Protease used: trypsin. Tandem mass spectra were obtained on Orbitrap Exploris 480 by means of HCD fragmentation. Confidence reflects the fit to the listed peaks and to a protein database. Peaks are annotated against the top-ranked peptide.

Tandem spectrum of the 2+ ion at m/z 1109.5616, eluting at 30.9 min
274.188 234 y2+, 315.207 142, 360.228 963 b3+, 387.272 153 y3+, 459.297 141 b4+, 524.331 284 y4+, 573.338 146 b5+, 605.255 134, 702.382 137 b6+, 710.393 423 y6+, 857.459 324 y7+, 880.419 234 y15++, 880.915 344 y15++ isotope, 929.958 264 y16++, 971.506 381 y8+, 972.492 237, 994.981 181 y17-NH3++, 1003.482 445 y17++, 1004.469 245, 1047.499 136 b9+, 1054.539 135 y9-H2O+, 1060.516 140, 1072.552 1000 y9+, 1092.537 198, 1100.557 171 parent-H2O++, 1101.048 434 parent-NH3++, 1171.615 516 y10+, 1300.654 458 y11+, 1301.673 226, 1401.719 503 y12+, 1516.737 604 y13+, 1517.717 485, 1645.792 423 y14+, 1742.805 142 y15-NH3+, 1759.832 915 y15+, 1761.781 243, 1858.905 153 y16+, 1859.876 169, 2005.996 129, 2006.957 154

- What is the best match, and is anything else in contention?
  VLFVNEDTEVTNFGEHLVR - very strong

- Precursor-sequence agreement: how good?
  The expected m/z is 1109.5606, making the error +0.9 ppm.

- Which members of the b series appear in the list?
  b3, b4, b5, b6 and b9.